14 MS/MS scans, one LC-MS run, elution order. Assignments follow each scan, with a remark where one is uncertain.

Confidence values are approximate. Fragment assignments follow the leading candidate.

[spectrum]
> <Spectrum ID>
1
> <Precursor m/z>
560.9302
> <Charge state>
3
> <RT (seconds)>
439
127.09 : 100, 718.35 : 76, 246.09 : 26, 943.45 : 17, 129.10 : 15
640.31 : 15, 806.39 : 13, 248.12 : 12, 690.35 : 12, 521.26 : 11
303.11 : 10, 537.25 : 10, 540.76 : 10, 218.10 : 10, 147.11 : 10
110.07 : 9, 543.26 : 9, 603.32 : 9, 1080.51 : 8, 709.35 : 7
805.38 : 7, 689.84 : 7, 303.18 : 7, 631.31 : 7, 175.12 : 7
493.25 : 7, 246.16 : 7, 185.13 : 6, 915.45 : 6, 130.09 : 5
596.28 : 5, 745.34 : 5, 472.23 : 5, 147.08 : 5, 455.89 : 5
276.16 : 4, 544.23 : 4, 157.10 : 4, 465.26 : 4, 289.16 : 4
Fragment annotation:
| m/z | ion |
|---|---|
| 110.07 | imm H |
| 129.10 | y1-H2O |
| 130.09 | y1-NH3 |
| 147.11 | y1 |
| 157.10 | internal GV |
| 218.10 | a2 |
| 246.09 | b2 |
| 276.16 | y2 |
| 303.11 | b3 |
| 472.23 | y9²⁺ |
| 521.26 | y5 |
| 540.76 | y10²⁺ |
| 596.28 | y11-NH3²⁺ |
| 640.31 | y12²⁺ |
| 689.84 | y13²⁺ |
| 709.35 | y14-H2O²⁺ |
| 718.35 | y14²⁺ |
| 806.39 | y8 |
| 943.45 | y9 |
| 1080.51 | y10 |
Top hit: (+43.01)-AMGVAQHHDAVSGTEK
Confidence in the match: 0.60
Other candidates: -

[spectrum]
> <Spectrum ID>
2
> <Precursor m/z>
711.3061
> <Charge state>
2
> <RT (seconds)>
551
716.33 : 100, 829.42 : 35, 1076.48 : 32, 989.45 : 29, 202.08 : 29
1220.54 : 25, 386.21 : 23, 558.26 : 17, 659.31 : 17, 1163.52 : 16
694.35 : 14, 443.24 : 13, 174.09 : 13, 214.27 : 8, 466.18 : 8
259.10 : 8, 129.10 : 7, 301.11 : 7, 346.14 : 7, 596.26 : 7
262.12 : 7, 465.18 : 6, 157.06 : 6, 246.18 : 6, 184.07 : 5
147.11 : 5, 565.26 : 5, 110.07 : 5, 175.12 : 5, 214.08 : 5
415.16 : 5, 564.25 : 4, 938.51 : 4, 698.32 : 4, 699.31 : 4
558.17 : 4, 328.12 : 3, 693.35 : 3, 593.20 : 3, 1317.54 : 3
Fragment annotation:
| m/z | ion |
|---|---|
| 174.09 | a2 |
| 175.12 | y1 |
| 184.07 | b2-H2O |
| 202.08 | b2 |
| 259.10 | b3 |
| 328.12 | b4-H2O |
| 346.14 | b4 |
| 386.21 | y3 |
| 415.16 | b5-H2O |
| 558.26 | y4 |
| 593.20 | b6 |
| 659.31 | y5 |
| 698.32 | y6-H2O |
| 699.31 | y6-NH3 |
| 716.33 | y6 |
| 829.42 | y7 |
| 989.45 | y8 |
| 1076.48 | y9 |
| 1163.52 | y10 |
| 1220.54 | y11 |
Top hit: NSGSSC(+57.02)IGTD(+57.02)PNR
Confidence in the match: 0.70
Other candidates: -

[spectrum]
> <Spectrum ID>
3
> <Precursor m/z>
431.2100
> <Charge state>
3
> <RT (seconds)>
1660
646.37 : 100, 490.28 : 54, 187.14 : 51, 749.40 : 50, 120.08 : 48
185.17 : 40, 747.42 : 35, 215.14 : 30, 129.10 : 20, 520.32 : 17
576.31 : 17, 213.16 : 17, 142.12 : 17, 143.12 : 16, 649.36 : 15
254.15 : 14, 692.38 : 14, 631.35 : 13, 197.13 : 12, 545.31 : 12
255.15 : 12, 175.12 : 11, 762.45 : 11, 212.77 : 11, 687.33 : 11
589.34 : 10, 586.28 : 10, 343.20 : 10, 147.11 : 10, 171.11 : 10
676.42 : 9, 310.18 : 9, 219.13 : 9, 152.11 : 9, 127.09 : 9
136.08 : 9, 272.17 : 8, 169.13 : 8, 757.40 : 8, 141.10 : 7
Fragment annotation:
| m/z | ion |
|---|---|
| 120.08 | imm F |
| 129.10 | y1-H2O |
| 147.11 | y1 |
| 586.28 | y5 |
| 687.33 | y6 |
Top hit: EDFVLTAAHC(+57.02)K via the M+1 peak
Confidence in the match: 0.35
Other candidates: -

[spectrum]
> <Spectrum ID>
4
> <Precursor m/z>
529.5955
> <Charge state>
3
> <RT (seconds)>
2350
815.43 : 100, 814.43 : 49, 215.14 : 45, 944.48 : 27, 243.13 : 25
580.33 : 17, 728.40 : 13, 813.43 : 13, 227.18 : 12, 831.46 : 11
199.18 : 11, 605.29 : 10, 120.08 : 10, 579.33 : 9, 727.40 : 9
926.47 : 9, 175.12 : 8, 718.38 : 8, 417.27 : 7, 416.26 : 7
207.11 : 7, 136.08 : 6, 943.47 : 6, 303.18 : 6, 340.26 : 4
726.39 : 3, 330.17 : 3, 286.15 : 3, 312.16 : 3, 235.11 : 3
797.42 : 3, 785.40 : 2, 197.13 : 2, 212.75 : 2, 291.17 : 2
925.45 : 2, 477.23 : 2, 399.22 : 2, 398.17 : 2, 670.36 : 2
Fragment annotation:
| m/z | ion |
|---|---|
| 120.08 | imm F |
| 136.08 | imm Y |
| 235.11 | a2 |
| 926.47 | y9 |
Top hit: FDHIFYTGNSTVGK via the M+1 peak
Confidence in the match: 0.55
Other candidates: -

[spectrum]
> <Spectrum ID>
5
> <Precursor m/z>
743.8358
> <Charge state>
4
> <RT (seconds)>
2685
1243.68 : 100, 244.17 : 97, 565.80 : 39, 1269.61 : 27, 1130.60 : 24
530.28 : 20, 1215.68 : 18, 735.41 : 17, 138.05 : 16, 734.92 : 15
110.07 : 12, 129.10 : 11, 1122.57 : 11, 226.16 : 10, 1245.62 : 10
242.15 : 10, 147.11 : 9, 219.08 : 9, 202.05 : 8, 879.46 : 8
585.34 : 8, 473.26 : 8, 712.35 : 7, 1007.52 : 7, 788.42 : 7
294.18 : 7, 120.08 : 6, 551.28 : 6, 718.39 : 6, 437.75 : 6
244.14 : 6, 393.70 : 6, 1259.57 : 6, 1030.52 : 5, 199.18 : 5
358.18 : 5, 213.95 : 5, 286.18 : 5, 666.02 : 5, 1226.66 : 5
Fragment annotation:
| m/z | ion |
|---|---|
| 110.07 | imm H |
| 120.08 | imm F |
| 129.10 | y1-H2O |
| 147.11 | y1 |
| 358.18 | b6²⁺ |
| 393.70 | b7²⁺ |
Top hit: HGFHVHAFGDNTN(+0.98)GC(+57.02)ISAGPHFNPHDK via the M+1 peak
Confidence in the match: 0.25
Other candidates: HGFHVHAFGDNTNGC(+57.02)ISAGPHFNPHDK via the M+2 peak (prob. 0.10); HGFHVHAFGDN(+0.98)TNGC(+57.02)ISAGPHFNPHDK via the M+1 peak (prob. 0.05)

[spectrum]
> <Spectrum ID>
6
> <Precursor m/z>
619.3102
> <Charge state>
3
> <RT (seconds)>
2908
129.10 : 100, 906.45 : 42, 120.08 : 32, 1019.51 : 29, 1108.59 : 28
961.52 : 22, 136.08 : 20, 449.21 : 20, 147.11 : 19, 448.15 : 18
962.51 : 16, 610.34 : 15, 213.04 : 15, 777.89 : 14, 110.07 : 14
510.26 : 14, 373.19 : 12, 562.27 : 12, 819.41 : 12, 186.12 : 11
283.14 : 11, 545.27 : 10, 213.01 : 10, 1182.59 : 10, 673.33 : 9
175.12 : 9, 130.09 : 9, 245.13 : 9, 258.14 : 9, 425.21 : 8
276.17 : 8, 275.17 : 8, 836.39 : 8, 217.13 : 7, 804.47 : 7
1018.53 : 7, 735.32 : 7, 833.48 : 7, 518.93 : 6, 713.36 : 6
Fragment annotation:
| m/z | ion |
|---|---|
| 110.07 | imm H |
| 120.08 | imm F |
| 136.08 | imm Y |
| 175.12 | y1 |
| 186.12 | internal GK |
| 217.13 | internal PF-CO |
| 245.13 | internal PF |
| 258.14 | internal ISG |
| 283.14 | b3-H2O |
| 373.19 | y6-NH3²⁺ |
| 425.21 | y3 |
| 510.26 | y9²⁺ |
| 518.93 | y13³⁺ |
| 545.27 | b5 |
| 562.27 | y4 |
| 673.33 | b6 |
| 777.89 | y13²⁺ |
| 819.41 | y7 |
| 836.39 | b7 |
| 906.45 | y8 |
| 1019.51 | y9 |
| 1182.59 | y10 |
Top hit: DGKPFQYISGSIHYSR via the M+1 peak
Confidence in the match: 0.99
Other candidates: -
Chemical formula: C84H123N23O25

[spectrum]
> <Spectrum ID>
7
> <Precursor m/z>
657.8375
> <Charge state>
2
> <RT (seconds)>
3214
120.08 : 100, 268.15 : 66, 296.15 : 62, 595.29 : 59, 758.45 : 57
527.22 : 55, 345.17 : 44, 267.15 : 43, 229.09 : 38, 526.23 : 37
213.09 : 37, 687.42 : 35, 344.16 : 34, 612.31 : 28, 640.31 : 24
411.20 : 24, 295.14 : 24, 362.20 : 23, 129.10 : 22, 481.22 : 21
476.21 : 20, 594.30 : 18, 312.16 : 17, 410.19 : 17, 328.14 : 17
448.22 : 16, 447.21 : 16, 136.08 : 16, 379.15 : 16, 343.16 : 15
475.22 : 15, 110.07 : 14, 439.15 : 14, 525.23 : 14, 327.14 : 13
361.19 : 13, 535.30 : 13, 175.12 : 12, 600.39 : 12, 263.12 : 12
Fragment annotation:
| m/z | ion |
|---|---|
| 175.12 | y1 |
| 439.15 | b4-H2O |
| 535.30 | y11²⁺ |
| 600.39 | y6 |
| 687.42 | y7 |
| 758.45 | y8 |
Top hit: EDPDVASAVAAIR via the M+1 peak
Confidence in the match: 0.85
Other candidates: -
Chemical formula: C55H92N16O21

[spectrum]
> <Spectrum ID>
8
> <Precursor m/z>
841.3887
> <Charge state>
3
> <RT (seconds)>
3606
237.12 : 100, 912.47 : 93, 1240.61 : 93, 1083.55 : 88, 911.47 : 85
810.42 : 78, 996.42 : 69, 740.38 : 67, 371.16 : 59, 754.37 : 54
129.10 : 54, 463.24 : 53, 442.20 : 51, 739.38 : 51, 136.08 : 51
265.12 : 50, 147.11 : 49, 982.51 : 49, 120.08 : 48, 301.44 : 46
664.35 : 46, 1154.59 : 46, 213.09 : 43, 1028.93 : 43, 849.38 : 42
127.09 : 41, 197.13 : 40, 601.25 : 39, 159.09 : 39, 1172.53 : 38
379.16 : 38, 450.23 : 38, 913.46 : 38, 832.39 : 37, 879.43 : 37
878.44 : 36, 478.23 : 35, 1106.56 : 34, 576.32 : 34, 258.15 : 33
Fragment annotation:
| m/z | ion |
|---|---|
| 129.10 | y1-H2O |
| 136.08 | imm Y |
| 147.11 | y1 |
| 213.09 | internal PD |
| 237.12 | a2 |
| 265.12 | b2 |
| 371.16 | internal PDSA |
| 379.16 | b3 |
| 442.20 | internal PDSAA |
| 450.23 | a4 |
| 463.24 | y4 |
| 478.23 | b4 |
| 576.32 | y5 |
| 739.38 | y6 |
| 754.37 | y15-NH3²⁺ |
| 810.42 | y7 |
| 849.38 | b7 |
| 911.47 | y8 |
| 912.47 | y8 isotope |
| 982.51 | y9 |
| 996.42 | b8 |
| 1083.55 | y10 |
| 1154.59 | y11 |
Top hit: TYNVDQQM(+15.99)PDSAATATAYLC(+57.02)GVK via the M+2 peak
Confidence in the match: 0.98
Other candidates: -
Chemical formula: C106H166N28O39S2

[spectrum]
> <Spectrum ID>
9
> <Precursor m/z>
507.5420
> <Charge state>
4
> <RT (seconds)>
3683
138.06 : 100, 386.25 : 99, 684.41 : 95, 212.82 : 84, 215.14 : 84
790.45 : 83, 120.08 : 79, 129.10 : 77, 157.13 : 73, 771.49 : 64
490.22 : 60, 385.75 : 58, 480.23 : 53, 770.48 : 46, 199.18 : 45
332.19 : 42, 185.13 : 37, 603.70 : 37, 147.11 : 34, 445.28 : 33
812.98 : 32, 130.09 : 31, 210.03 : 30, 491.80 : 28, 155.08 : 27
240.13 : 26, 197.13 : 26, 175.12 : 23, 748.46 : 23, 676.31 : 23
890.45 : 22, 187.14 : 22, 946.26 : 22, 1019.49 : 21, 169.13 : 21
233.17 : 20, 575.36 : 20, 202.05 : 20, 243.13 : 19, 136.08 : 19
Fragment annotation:
| m/z | ion |
|---|---|
| 120.08 | imm F |
| 129.10 | y1-H2O |
| 130.09 | y1-NH3 |
| 147.11 | y1 |
| 155.08 | b2-CH4SO |
| 332.19 | y4 |
| 445.28 | y5 |
| 603.70 | y17³⁺ |
| 684.41 | y13²⁺ |
| 748.46 | y14²⁺ |
| 812.98 | y15²⁺ |
Top hit: AM(+15.99)ALEKPQRPFLAILGGAK
Confidence in the match: 0.90
Other candidates: -
Chemical formula: C92H155N25O24S
Termini: one end was not made by the enzyme

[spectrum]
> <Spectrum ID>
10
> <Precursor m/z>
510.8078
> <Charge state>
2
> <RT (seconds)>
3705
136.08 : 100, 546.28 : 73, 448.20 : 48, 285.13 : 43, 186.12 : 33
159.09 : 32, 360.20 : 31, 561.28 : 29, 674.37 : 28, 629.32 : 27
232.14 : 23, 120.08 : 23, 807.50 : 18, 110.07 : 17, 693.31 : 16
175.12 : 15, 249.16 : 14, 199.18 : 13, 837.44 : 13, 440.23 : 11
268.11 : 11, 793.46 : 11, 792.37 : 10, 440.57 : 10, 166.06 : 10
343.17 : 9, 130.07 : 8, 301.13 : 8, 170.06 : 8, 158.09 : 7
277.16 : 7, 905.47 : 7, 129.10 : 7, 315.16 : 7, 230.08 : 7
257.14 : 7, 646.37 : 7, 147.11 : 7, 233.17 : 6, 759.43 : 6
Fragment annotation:
| m/z | ion |
|---|---|
| 129.10 | y1-H2O |
| 136.08 | imm Y |
| 147.11 | y1 |
| 186.12 | a2 |
| 807.50 | y7 |
Top hit: NVSLLALYK
Confidence in the match: 0.30
Other candidates: GRRYLSIR (prob. 0.20)

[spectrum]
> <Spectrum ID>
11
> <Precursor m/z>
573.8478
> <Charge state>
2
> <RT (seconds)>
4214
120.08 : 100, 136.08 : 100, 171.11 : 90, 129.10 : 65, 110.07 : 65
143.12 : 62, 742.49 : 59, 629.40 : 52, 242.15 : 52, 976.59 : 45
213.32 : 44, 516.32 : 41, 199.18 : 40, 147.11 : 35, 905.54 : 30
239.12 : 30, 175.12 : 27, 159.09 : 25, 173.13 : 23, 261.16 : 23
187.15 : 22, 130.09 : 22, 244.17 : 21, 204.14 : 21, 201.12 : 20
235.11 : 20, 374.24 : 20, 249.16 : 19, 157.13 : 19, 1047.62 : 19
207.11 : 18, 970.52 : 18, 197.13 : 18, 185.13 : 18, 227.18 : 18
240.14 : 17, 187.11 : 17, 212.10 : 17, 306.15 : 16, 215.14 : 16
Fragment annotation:
| m/z | ion |
|---|---|
| 129.10 | y1-H2O |
| 130.09 | y1-NH3 |
| 136.08 | imm Y |
| 143.12 | a2 |
| 147.11 | y1 |
| 157.13 | internal LA-CO |
| 171.11 | b2 |
| 185.13 | internal LA |
| 187.11 | y2-NH3 |
| 199.18 | internal LL-CO |
| 204.14 | y2 |
| 207.11 | internal AY-CO |
| 227.18 | internal LL |
| 235.11 | internal AY |
| 242.15 | b3 |
| 261.16 | y3 |
| 306.15 | internal AAY |
| 374.24 | y4 |
| 516.32 | y6 |
| 629.40 | y7 |
| 742.49 | y8 |
| 976.59 | y10 |
| 1047.62 | y11 |
Top hit: VAAYLLAALGGK
Confidence in the match: 0.99
Other candidates: -
Chemical formula: C54H91N13O14
Termini: one end was not made by the enzyme

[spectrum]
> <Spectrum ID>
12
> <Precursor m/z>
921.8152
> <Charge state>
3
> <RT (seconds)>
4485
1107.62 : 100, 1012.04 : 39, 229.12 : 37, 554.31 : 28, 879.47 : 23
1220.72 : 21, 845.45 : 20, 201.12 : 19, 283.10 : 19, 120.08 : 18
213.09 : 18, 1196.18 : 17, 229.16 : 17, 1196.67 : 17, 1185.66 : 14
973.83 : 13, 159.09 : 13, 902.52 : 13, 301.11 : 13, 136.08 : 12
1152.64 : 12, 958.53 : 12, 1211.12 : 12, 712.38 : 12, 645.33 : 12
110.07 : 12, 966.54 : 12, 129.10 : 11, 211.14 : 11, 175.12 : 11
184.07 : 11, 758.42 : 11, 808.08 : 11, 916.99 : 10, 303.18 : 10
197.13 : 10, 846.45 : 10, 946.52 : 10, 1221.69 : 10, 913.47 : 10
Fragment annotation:
| m/z | ion |
|---|---|
| 110.07 | imm H |
| 129.10 | y1-H2O |
| 159.09 | imm W |
| 201.12 | a2 |
| 229.12 | b2 |
| 946.52 | y10 |
| 1012.04 | y20²⁺ |
| 1196.67 | y12 |
| 1211.12 | y23²⁺ |
Top hit: VELPDWPVSDDTVLHLATAEALATAK via the M+1 peak
Confidence in the match: 0.60
Other candidates: -

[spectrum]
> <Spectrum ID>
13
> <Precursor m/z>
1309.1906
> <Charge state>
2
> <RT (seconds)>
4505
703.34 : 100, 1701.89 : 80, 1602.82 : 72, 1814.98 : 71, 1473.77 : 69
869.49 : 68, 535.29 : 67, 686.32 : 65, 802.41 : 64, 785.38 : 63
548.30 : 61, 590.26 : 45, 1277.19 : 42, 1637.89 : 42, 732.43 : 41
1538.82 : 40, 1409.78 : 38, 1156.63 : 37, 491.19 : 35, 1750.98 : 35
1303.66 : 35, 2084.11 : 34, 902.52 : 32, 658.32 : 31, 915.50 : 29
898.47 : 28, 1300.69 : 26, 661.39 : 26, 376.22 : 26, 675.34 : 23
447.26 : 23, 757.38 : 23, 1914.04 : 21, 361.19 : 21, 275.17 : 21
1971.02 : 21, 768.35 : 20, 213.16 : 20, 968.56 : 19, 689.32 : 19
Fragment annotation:
| m/z | ion |
|---|---|
| 213.16 | b2 |
| 275.17 | y2 |
| 361.19 | internal NFV |
| 376.22 | y3 |
| 447.26 | y4 |
| 491.19 | internal NDNF |
| 548.30 | y5 |
| 661.39 | y6 |
| 675.34 | a6 |
| 686.32 | b6-NH3 |
| 703.34 | b6 |
| 732.43 | y7 |
| 785.38 | b7-NH3 |
| 802.41 | b7 |
| 869.49 | y8 |
| 898.47 | b8-NH3 |
| 915.50 | b8 |
| 968.56 | y9 |
| 1156.63 | y11 |
| 1303.66 | y12 |
| 1409.78 | y14-CH4SO |
| 1473.77 | y14 |
| 1538.82 | y15-CH4SO |
| 1602.82 | y15 |
| 1637.89 | y16-CH4SO |
| 1701.89 | y16 |
| 1750.98 | y17-CH4SO |
| 1814.98 | y17 |
| 1914.04 | y18 |
Top hit: VINDNFVIVEGLM(+15.99)STVHAITATQK via the M+1 peak
Confidence in the match: 0.99
Other candidates: -
Chemical formula: C115H190N30O37S

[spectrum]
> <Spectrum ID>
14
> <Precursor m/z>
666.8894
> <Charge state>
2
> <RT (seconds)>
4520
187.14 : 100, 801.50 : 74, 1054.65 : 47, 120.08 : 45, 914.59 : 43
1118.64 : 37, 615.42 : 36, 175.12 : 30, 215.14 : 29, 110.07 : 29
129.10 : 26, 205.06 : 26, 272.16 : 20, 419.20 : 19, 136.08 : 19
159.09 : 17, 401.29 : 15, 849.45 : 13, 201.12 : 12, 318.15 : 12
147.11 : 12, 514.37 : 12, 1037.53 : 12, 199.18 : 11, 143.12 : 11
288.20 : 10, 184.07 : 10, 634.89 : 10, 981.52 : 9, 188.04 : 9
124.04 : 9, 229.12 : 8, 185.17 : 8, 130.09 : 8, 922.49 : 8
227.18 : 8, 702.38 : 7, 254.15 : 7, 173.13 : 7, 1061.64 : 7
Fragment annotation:
| m/z | ion |
|---|---|
| 159.09 | imm W |
| 175.12 | y1 |
| 187.14 | a2 |
| 199.18 | internal II-CO |
| 205.06 | internal GM(+15.99) |
| 215.14 | b2 |
| 227.18 | internal II |
| 254.15 | b3-H2O |
| 272.16 | b3 |
| 288.20 | y2 |
| 318.15 | internal LGM(+15.99) |
| 401.29 | y3 |
| 419.20 | b4 |
| 514.37 | y4 |
| 615.42 | y5 |
| 634.89 | parent-CH4SO²⁺ |
| 801.50 | y6 |
| 914.59 | y7 |
| 1054.65 | y9-CH4SO |
| 1118.64 | y9 |
Top hit: TLGM(+15.99)IWTIILR
Confidence in the match: 0.99
Other candidates: -
Chemical formula: C62H105N15O15S
Termini: one end was not made by the enzyme

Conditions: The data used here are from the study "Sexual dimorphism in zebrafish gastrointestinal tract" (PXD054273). The biological material was derived from Danio rerio. Sample details: material: gastrointestinal tract. The peptides result from digestion with trypsin. Peptides were fragmented with HCD and the spectra were recorded on Q Exactive HF.